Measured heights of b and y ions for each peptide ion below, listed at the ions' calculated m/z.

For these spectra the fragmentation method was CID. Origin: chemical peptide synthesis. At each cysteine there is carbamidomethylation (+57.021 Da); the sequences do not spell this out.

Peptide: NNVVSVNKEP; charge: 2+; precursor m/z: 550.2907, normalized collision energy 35
229.093 = 24 b2; 328.162 = 56 b3; 427.230 = 18 b4;
428.238 = 6 b8^2+; 436.248 = 4 y8^2+; 487.251 = 5 y4;
492.759 = 35 b9^2+; 493.269 = 8 y9^2+; 514.262 = 11 b5;
586.320 = 15 y5; 673.352 = 39 y6; 727.373 = 3 b7;
772.420 = 100 y7; 855.468 = 3 b8; 871.488 = 22 y8

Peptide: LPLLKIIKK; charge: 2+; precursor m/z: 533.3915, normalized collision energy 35
211.144 = 8 b2; 275.208 = 4 y2; 324.228 = 11 b3;
371.781 = 2 y6^2+; 388.292 = 6 y3; 396.291 = 1 b7^2+;
428.323 = 14 y7^2+; 437.312 = 8 b4; 460.339 = 11 b8^2+;
476.850 = 100 y8^2+; 501.376 = 17 y4; 565.407 = 7 b5;
629.471 = 18 y5; 678.491 = 12 b6; 742.555 = 15 y6;
791.575 = 22 b7; 855.639 = 16 y7; 919.670 = 19 b8;
952.692 = 4 y8

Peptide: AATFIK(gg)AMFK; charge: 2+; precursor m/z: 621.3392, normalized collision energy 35
244.129 = 7 b3; 294.181 = 25 y2; 373.713 = 7 b6^2+;
391.198 = 10 b4; 409.232 = 2 b7^2+; 425.222 = 22 y3;
426.244 = 11 y6^2+; 474.752 = 3 b8^2+; 496.259 = 69 y4;
499.778 = 23 y7^2+; 504.282 = 17 b5; 548.286 = 4 b9^2+;
550.302 = 100 y8^2+; 585.821 = 22 y9^2+; 738.397 = 81 y5;
746.420 = 24 b6; 817.457 = 14 b7; 851.481 = 51 y6;
948.497 = 26 b8; 998.549 = 30 y7; 1095.566 = 21 b9;
1099.597 = 7 y8

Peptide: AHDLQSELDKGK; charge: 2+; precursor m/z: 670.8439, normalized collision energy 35
204.134 = 8 y2; 209.103 = 31 b2; 324.130 = 35 b3;
332.229 = 29 y3; 437.214 = 16 b4; 447.256 = 10 y4;
447.719 = 1 b8^2+; 452.740 = 1 y8^2+; 509.282 = 2 y9^2+;
560.340 = 19 y5; 565.273 = 29 b5; 566.796 = 13 y10^2+;
569.280 = 3 b10^2+; 597.791 = 9 b11^2+; 635.325 = 48 y11^2+;
652.305 = 44 b6; 689.383 = 8 y6; 776.415 = 45 y7;
781.348 = 16 b7; 894.432 = 17 b8; 904.473 = 24 y8;
1009.458 = 69 b9; 1017.557 = 53 y9; 1132.584 = 100 y10;
1137.553 = 23 b10; 1194.575 = 9 b11

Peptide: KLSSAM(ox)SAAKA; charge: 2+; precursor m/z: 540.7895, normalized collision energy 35
218.150 = 10 y2; 224.132 = 2 y5^2+; 242.186 = 9 b2;
289.187 = 6 y3; 329.218 = 3 b3; 360.224 = 2 y4;
376.684 = 1 y8^2+; 396.700 = 1 b8^2+; 416.250 = 3 b4;
420.200 = 1 y9^2+; 432.218 = 3 b9^2+; 447.256 = 8 y5;
476.742 = 7 y10^2+; 487.287 = 15 b5; 496.266 = 34 b10^2+;
594.292 = 6 y6; 634.323 = 6 b6; 665.329 = 10 y7;
721.355 = 3 b7; 752.361 = 15 y8; 792.392 = 23 b8;
839.393 = 91 y9; 863.429 = 100 b9; 952.477 = 57 y10

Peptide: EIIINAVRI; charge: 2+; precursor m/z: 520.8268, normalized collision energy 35
243.134 = 21 b2; 288.203 = 51 y2; 343.221 = 10 y6^2+;
356.218 = 15 b3; 387.271 = 31 y3; 399.763 = 26 y7^2+;
455.279 = 63 b8^2+; 456.305 = 27 y8^2+; 458.309 = 40 y4;
469.302 = 13 b4; 572.352 = 100 y5; 583.345 = 4 b5;
654.382 = 5 b6; 685.436 = 58 y6; 753.451 = 7 b7;
798.520 = 41 y7; 909.552 = 12 b8

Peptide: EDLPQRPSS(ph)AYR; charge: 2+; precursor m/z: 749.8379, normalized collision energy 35
338.182 = 2 y2; 409.219 = 9 y3; 418.717 = 1 b7^2+;
455.214 = 2 b4; 458.705 = 3 y7^2+; 522.735 = 14 y8^2+;
571.261 = 32 y9^2+; 576.218 = 7 y4; 581.250 = 2 b10^2+;
627.803 = 100 y10^2+; 662.782 = 9 b11^2+; 663.250 = 4 y5;
685.317 = 50 y11^2+; 739.373 = 8 b6; 760.303 = 9 y6;
916.404 = 4 y7; 923.458 = 2 b8; 1141.515 = 1 y9;
1324.557 = 3 b11

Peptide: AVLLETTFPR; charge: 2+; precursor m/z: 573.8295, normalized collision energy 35
171.113 = 6 b2; 175.119 = 3 y1; 272.172 = 47 y2;
284.197 = 38 b3; 397.281 = 27 b4; 419.240 = 80 y3;
432.235 = 2 y7^2+; 488.777 = 97 y8^2+; 520.288 = 28 y4;
526.324 = 32 b5; 538.311 = 3 y9^2+; 621.336 = 62 y5;
627.371 = 17 b6; 728.419 = 34 b7; 750.378 = 100 y6;
863.462 = 61 y7; 875.487 = 28 b8; 972.540 = 3 b9;
976.546 = 40 y8

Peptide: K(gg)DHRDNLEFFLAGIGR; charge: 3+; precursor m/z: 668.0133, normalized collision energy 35
232.140 = 4 y2; 293.687 = 2 y6^2+; 326.170 = 2 b4^2+;
345.224 = 6 y3; 358.172 = 10 b2; 367.221 = 3 y7^2+;
383.683 = 4 b5^2+; 402.246 = 64 y4; 440.756 = 17 y8^2+;
473.283 = 85 y5; 495.231 = 3 b3; 497.247 = 29 b7^2+;
505.277 = 2 y9^2+; 561.768 = 87 b8^2+; 586.367 = 60 y6;
618.840 = 8 y11^2+; 635.302 = 96 b9^2+; 651.332 = 11 b4;
708.836 = 100 b10^2+; 733.436 = 49 y7; 754.404 = 8 y13^2+;
765.378 = 99 b11^2+; 766.359 = 23 b5; 800.897 = 93 b12^2+;
822.934 = 48 y14^2+; 829.408 = 16 b13^2+; 880.402 = 57 b6;
885.950 = 11 b14^2+; 914.460 = 7 b15^2+; 993.486 = 5 b7;
1009.547 = 19 y9; 1122.529 = 8 b8; 1269.597 = 2 b9

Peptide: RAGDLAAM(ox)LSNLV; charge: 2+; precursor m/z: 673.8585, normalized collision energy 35
432.245 = 1 y4; 513.278 = 2 b5; 545.329 = 4 y5;
558.777 = 6 b11^2+; 584.315 = 4 b6; 615.319 = 100 b12^2+;
655.352 = 5 b7; 692.365 = 1 y6; 763.402 = 2 y7;
802.388 = 4 b8; 915.472 = 4 b9; 947.523 = 1 y9;
1002.504 = 4 b10; 1116.547 = 3 b11

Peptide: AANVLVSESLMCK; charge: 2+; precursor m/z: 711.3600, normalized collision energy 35
257.124 = 5 b3; 307.143 = 40 y2; 356.193 = 17 b4;
438.184 = 43 y3; 469.277 = 28 b5; 551.268 = 49 y4;
568.345 = 36 b6; 583.301 = 2 y10^2+; 638.300 = 35 y5;
640.323 = 13 y11^2+; 655.377 = 15 b7; 675.841 = 3 y12^2+;
767.343 = 39 y6; 784.420 = 11 b8; 854.375 = 100 y7;
871.452 = 13 b9; 953.443 = 68 y8; 984.536 = 15 b10;
1066.527 = 51 y9; 1115.577 = 48 b11; 1165.596 = 5 y10;
1275.607 = 11 b12; 1279.638 = 1 y11